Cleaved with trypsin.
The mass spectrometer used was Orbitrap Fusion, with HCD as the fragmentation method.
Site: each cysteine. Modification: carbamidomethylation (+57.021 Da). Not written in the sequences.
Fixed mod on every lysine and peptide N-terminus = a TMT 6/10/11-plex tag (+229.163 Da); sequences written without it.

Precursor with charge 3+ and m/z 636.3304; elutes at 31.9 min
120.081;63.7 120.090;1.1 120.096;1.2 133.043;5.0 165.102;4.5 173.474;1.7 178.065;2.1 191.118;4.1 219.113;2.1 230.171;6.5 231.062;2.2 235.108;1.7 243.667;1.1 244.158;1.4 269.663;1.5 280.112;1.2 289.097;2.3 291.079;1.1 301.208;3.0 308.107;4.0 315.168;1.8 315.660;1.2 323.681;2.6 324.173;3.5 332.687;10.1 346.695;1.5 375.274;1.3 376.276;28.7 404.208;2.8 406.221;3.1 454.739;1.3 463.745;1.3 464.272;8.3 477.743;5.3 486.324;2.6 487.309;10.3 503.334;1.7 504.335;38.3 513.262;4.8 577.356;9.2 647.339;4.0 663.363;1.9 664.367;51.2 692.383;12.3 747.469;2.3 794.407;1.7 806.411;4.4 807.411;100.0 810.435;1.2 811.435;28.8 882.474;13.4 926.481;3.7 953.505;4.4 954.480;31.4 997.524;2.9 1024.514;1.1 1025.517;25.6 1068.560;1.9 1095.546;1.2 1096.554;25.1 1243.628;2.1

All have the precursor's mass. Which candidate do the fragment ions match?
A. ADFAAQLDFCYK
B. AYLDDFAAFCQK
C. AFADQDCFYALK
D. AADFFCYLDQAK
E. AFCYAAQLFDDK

B. The b and y ion matches total 2 for A, 17 for B, 2 for C, 2 for D and 2 for E.

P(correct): 99%
Marked peaks: Imm-F (120.081), Imm-C(cam) (133.043), internal-FA-CO (191.118), internal-FA (219.113), tag ion (230.171), internal-DD (231.062), y2-NH3++ (244.158), internal-FC-CO (280.112), internal-CQ (289.097), b1 (301.208), internal-FC (308.107), y3-NH3++ (324.173), y3++ (332.687), y1 (376.276), y4++ (406.221), b2 (464.272), y2-H2O (486.324), y2-NH3 (487.309), y2 (504.335), b3 (577.356), y3-NH3 (647.339), y3 (664.367), b4 (692.383), y4-NH3 (794.407), b5 (807.411), y4 (811.435), y5 (882.474), a6 (926.481), y6 (953.505), b6 (954.480), a7 (997.524), b7 (1025.517), a8 (1068.560), b8 (1096.554), b9 (1243.628)